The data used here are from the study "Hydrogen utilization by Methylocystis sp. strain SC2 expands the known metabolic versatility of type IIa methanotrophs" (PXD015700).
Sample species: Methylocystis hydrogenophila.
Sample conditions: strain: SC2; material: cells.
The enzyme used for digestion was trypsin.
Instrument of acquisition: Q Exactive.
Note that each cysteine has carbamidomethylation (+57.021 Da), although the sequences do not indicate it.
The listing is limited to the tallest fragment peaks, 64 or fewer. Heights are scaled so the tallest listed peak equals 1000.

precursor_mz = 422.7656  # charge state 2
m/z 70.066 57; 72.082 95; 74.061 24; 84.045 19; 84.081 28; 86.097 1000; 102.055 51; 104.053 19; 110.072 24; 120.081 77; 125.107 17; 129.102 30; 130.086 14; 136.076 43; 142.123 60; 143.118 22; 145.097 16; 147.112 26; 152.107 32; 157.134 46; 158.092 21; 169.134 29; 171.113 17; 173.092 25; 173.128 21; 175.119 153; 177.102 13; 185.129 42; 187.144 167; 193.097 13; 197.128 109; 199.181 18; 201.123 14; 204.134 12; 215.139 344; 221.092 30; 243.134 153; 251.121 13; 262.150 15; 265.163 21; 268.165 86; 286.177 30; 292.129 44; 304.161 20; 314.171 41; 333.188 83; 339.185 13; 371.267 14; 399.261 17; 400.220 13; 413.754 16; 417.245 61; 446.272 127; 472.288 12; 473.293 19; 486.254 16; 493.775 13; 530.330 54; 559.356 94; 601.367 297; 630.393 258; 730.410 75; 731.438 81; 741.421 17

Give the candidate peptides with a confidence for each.
  LTALLASR 99%

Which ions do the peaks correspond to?
immonium L/I = 86.097; b2 = 215.139; y6 = 630.393; a2 = 187.144; y1 = 175.119; y4 = 446.272; b2-H2O = 197.128; y5 = 559.356; b3-H2O = 268.165; y3 = 333.188; y7 = 731.438; int(AL-CO) = 157.134; int(AL) = 185.129; b3 = 286.177; int(TA) = 173.092; immonium T = 74.061; y1-NH3 = 158.092; b4 = 399.261; int(TA-CO) = 145.097; y2 = 262.150; a4 = 371.267

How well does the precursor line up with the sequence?
Theoretical m/z = 422.7662, thus error = -1.4 ppm.

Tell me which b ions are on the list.
b2, b3 and b4.